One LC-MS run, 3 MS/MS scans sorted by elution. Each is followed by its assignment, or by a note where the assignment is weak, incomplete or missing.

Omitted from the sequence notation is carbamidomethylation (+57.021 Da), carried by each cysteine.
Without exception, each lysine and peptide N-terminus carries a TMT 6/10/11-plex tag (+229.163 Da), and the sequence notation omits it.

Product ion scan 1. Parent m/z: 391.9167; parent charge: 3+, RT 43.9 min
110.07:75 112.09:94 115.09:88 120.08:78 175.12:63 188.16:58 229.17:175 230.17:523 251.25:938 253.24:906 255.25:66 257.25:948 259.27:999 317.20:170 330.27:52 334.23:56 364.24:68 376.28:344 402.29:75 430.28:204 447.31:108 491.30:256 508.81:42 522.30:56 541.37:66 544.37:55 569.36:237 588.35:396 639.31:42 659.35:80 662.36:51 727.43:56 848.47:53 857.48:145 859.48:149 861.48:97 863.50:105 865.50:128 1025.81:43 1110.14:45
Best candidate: none found

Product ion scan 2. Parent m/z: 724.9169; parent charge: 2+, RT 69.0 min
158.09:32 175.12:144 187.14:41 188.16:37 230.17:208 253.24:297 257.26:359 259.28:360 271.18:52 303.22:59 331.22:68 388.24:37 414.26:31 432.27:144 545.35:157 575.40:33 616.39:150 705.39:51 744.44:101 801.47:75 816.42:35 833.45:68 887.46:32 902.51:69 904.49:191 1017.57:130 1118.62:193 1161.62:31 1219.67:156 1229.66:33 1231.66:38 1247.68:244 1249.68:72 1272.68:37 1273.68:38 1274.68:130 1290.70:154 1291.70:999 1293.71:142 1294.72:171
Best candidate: TTLCRDPK, probability 0.55
Matched peaks: cleaved tag = 230.17; a1 = 303.22; b1 = 331.22; b2-H2O = 414.26; b2 = 432.27; b3 = 545.35; b4 = 705.39; y4 = 744.44; y5-NH3 = 887.46; y5 = 904.49; y6 = 1017.57; y7 = 1118.62

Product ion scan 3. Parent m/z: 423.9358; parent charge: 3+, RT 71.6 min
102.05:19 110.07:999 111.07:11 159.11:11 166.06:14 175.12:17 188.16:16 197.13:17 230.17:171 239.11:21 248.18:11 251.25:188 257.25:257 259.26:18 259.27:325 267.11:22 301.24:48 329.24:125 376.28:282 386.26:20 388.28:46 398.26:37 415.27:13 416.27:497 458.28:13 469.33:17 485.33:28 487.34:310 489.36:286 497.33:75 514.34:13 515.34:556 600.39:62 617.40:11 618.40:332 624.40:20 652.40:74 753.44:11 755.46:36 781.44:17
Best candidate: VSVHELK, probability 0.95
Molecular formula: C52[13C]8H102N12[15N]2O15
From protein: Sulfhydryl light chain (MGAL_10B069198, A0A8B6CHC6)
Organism: Mytilus galloprovincialis
Matched peaks: imm(E) = 102.05; imm(H) = 110.07; cleaved tag = 230.17; internal HE-CO = 239.11; internal HE = 267.11; a1 = 301.24; b1 = 329.24; y1 = 376.28; a2 = 388.28; b2-H2O = 398.26; b2 = 416.27; a3 = 487.34; y2 = 489.36; b3-H2O = 497.33; b3 = 515.34; y3-H2O = 600.39; y3 = 618.40; a4 = 624.40; b4 = 652.40; a5 = 753.44; y4 = 755.46; b5 = 781.44

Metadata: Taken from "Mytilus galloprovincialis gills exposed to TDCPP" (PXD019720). organism=Mytilus galloprovincialis. Sample conditions: run type: fraction series; material: gills; mixed conditions: control, solvent control (acetone) and TDCPP 10 µg/L at 7 and 28 days; extract: high pH reversed-phase peptide fraction; fraction: fraction 5. The protease here was trypsin. Data acquired on LTQ Orbitrap Elite.